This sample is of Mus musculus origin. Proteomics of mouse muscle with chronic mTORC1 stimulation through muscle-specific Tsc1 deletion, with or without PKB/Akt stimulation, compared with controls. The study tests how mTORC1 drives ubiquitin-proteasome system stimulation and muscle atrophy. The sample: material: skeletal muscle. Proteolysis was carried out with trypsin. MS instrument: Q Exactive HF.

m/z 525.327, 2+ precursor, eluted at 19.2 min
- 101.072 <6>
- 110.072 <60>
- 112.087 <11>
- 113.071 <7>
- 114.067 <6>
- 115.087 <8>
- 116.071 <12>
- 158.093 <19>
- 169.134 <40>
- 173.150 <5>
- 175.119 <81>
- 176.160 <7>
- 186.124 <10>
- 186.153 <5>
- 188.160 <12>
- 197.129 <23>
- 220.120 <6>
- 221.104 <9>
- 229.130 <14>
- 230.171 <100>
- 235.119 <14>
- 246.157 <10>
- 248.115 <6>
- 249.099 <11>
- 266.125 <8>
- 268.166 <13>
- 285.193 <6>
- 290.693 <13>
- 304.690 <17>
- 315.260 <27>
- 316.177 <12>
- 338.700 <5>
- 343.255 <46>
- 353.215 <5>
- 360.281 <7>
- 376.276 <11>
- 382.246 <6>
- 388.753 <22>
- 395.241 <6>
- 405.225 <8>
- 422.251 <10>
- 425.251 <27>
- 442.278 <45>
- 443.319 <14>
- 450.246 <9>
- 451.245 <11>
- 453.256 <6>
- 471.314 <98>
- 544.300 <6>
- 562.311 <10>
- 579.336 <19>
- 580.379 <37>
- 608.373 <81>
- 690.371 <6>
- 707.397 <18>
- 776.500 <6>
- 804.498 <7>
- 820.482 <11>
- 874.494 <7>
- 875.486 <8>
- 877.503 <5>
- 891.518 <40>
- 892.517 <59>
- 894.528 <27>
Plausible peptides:
1. (tmt)-LQHPVAR (confidence 0.99)
PTMs: a TMT 6/10/11-plex tag on the N-terminus
Theoretical neutral mass: 1048.6345 Da
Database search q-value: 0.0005
Observed mass: 1048.639 Da
Annotation:
- 175.12: y1
- 246.16: y2
- 442.28: y4
- 579.34: y5
- 707.40: y6
- 343.26: b1
- 471.31: b2
- 608.37: b3
- 353.22: b4^2
- 804.50: b5
- 158.09: y1-NH3
- 229.13: y2-NH3
- 425.25: y4-NH3
- 562.31: y5-NH3
- 690.37: y6-NH3
- 315.26: a1
- 443.32: a2
- 580.38: a3
- 776.50: a5
- 169.13: internal-PV-CO
- 197.13: internal-PV
- 235.12: internal-HP
- 266.13: internal-QH
- 268.17: internal-PVA
- 405.23: internal-HPVA
- 101.07: imm(Q)
- 110.07: imm(H)
- 112.09: imm(R-NH3)
- 230.17: whole tag